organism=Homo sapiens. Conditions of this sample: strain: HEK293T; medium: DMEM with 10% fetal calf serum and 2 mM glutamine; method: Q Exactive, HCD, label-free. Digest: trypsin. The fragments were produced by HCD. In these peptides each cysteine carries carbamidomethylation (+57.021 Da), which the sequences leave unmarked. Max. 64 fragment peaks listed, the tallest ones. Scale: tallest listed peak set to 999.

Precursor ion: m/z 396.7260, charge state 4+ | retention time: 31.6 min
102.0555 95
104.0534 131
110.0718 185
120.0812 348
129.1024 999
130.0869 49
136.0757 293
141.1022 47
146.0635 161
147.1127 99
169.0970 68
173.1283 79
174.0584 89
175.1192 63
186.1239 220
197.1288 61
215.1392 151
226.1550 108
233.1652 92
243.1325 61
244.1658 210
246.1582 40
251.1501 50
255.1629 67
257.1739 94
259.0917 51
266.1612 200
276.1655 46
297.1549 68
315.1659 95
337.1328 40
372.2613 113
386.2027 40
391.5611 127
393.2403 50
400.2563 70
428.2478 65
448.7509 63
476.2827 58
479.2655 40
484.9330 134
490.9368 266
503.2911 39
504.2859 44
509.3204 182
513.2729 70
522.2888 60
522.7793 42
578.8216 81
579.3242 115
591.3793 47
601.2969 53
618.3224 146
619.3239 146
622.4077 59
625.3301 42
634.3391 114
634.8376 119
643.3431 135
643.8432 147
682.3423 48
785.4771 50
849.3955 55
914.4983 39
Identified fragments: 129.1024: y1-H2O | 136.0757: immonium Y | 490.9368: y12³⁺ | 244.1658: y2 | 110.0718: immonium H | 509.3204: y4 | 643.8432: y10²⁺ isotope | 643.3431: y10²⁺ | 634.8376: y10-NH3²⁺ | 579.3242: y9²⁺ isotope | 634.3391: y10-H2O²⁺ | 372.2613: y3 | 226.1550: y2-H2O | 147.1127: y1 | 315.1659: int GKE | 102.0555: immonium E | 578.8216: y9²⁺ | 513.2729: y8-H2O²⁺ | 400.2563: a4 | 297.1549: int GKE-H2O | 255.1629: y4²⁺ | 428.2478: b4 | 448.7509: y7-H2O²⁺ | 622.4077: y5 | 785.4771: y6 | 393.2403: y6²⁺ | 130.0869: y1-NH3 | 141.1022: b3-H2O²⁺ | 914.4983: y7
Rank 1: LGKEIEEYIHKPK
Assignment confidence: almost certain
Elemental formula: C73H118N18O21 | Precursor error: +1.9 ppm | Cleavages seen: 10 of 12 | Protein match: Exosome RNA helicase MTR4 (MTREX, P42285) | Location: 636-648 | Organism: Homo sapiens | Neutral mass: 1582.875 Da | Residues the ladder does not order: G2-K3, I5-E6